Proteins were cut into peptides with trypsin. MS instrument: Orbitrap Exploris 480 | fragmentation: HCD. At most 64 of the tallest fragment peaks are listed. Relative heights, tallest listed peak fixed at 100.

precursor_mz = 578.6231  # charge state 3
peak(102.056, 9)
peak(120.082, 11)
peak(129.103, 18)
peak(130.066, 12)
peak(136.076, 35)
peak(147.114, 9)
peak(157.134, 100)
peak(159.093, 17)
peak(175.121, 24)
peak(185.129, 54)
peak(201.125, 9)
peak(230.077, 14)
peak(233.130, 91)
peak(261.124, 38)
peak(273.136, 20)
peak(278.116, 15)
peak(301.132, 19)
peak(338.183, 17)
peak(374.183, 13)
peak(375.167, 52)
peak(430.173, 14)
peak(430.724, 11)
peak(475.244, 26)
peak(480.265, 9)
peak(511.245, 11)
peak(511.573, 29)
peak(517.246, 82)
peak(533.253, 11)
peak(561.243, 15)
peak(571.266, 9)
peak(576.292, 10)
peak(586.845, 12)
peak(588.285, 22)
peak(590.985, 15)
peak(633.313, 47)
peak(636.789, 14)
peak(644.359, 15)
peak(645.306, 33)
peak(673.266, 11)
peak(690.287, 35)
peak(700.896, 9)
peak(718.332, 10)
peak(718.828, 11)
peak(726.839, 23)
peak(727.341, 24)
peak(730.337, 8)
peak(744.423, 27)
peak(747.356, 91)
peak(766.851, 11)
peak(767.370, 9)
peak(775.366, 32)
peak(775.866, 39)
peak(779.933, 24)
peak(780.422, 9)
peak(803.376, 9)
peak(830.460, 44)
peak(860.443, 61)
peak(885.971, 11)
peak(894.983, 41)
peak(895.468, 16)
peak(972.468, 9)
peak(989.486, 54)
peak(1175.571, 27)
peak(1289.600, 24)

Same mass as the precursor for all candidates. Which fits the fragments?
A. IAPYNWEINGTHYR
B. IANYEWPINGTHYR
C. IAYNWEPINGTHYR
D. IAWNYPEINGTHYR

The answer is A, IAPYNWEINGTHYR. Matched ions (b and y): 17 for A, 12 for B, 11 for C and 12 for D.

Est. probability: 0.99
Fragment ions:
175.121: y1+
338.183: y2+
475.244: y3+
576.292: y4+
633.313: y5+
747.356: y6+
374.183: y6++
860.443: y7+
430.724: y7++
989.486: y8+
1175.571: y9+
588.285: y9++
1289.600: y10+
645.306: y10++
726.839: y11++
775.366: y12++
517.246: y12+++
185.129: b2+
730.337: y6-NH3+
636.789: y10-NH3++
718.332: y11-NH3++
766.851: y12-NH3++
157.134: a2+
233.130: internal PY-CO
261.124: internal PY
273.136: internal NW-CO
278.116: internal YN
301.132: internal NW
375.167: internal PYN
430.173: internal NWE
690.287: internal PYNWE
803.376: internal PYNWEI
102.056: E immonium
136.076: Y immonium
159.093: W immonium
718.828: y11-NH3++ 13C
727.341: y11++ 13C
775.866: y12++ 13C